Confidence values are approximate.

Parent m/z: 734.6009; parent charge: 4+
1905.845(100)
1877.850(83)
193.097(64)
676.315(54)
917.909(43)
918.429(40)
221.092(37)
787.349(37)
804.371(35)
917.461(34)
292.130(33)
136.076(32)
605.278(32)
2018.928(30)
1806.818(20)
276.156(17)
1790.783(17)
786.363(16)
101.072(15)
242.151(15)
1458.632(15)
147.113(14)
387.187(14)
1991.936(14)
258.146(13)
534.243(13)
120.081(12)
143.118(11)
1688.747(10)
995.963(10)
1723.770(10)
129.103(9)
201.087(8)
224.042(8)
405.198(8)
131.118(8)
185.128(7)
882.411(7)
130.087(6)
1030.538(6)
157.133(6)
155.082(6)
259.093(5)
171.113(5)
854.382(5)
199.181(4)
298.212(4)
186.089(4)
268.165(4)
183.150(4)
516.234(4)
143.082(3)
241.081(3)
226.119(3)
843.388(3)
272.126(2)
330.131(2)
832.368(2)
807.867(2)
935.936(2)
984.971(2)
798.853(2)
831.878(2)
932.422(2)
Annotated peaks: 147.113 (y1 +K), 276.156 (y2 +E), 405.198 (y3 +E), 534.243 (y4 +E), 605.278 (y5 +A), 676.315 (y6 +A), 804.371 (y7 +Q), 917.461 (y8 +L), 1030.538 (y9 +I), 221.092 (b2 +GY), 292.130 (b3 +A), 1458.632 (b13), 1905.845 (b17), 2018.928 (b18 +I), 129.103 (y1-H2O), 130.087 (y1-NH3), 258.146 (y2-H2O), 387.187 (y3-H2O), 516.234 (y4-H2O), 786.363 (y7-H2O), 787.349 (y7-NH3), 1688.747 (b15-H2O), 193.097 (a2), 1877.850 (a17), 143.082 (int(AA)), 143.118 (int(AV-CO)), 157.133 (int(AI-CO)), 171.113 (int(AV)), 185.128 (int(AI)), 186.089 (int(GQ)), 201.087 (int(AE)), 241.081 (int(EE-H2O)), 242.151 (int(LQ)), 259.093 (int(EE)), 272.126 (int(AAE)), 298.212 (int(AIL)), 330.131 (int(AEE)), 101.072 (imm(Q)), 120.081 (imm(F)), 136.076 (imm(Y))
Proposed sequence: GYAVGQFNLNNLEFTQAILQAAEEEK with a calcium ion in place of two protons (+37.947 Da) (unlocalised)
Certainty: 40%

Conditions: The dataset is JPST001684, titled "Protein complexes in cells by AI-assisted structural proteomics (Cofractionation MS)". Sample: Bacillus subtilis subsp. subtilis str. 168. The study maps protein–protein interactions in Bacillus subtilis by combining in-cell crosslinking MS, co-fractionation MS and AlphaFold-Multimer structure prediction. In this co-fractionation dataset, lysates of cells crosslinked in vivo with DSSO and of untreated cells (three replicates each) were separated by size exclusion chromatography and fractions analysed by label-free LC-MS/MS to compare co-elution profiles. The sample: strain: 168. Digestion enzyme: trypsin. The data come from Q Exactive.